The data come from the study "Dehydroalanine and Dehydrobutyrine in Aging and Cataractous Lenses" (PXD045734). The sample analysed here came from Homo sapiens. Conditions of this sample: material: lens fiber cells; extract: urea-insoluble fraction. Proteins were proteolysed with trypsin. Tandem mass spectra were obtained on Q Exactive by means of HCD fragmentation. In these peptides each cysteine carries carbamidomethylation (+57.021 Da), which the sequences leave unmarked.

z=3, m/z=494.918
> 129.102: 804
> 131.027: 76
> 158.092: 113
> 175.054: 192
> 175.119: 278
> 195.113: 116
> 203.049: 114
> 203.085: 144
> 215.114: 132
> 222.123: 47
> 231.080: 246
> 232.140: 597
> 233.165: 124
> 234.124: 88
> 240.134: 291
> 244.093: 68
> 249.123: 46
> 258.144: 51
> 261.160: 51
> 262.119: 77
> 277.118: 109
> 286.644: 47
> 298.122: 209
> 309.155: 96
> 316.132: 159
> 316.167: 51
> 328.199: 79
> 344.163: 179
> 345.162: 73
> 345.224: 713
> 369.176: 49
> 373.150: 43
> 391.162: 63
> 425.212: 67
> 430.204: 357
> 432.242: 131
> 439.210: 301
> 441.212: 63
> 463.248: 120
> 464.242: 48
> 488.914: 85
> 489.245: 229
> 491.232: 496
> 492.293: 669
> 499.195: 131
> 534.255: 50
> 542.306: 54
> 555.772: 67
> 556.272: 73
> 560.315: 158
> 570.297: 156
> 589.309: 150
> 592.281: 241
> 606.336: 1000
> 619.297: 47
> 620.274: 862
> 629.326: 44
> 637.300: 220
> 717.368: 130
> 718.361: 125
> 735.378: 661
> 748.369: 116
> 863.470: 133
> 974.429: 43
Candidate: M(+15.99)T(-18.01)IFEKENFIGR (prob. 85%)
Modifications: oxidation on M1 and dehydration on T2; Elemental formula: C67H103N17O19S; Bonds covered: 10 of 11; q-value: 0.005; Protein: Beta-crystallin A3 (CRYBA1, P05813); Location: 126-137
Peak annotations: 175.119 (y1) | 232.140 (y2) | 345.224 (y3) | 492.293 (y4) | 606.336 (y5) | 735.378 (y6) | 863.470 (y7) | 432.242 (y7(2+)) | 570.297 (y9(2+)) | 231.080 (b2) | 344.163 (b3) | 491.232 (b4) | 620.274 (b5) | 748.369 (b6) | 439.210 (b7(2+)) | 158.092 (y1-NH3) | 215.114 (y2-NH3) | 328.199 (y3-NH3) | 589.309 (y5-NH3) | 717.368 (y6-H2O) | 430.204 (b7-H2O(2+)) | 974.429 (b8-NH3) | 203.085 (a2) | 316.167 (a3) | 592.281 (a5) | 488.914 (precursor-H2O(3+)) | 489.245 (precursor-NH3(3+)) | 233.165 (IF-CO internal) | 234.124 (NF-CO internal) | 240.134 (EK-H2O internal) | 244.093 (EN internal) | 249.123 (FE-CO internal) | 258.144 (EK internal) | 261.160 (IF internal) | 262.119 (NF internal) | 277.118 (FE internal) | 373.150 (ENF-H2O internal) | 391.162 (ENF internal) | 534.255 (FEKE internal)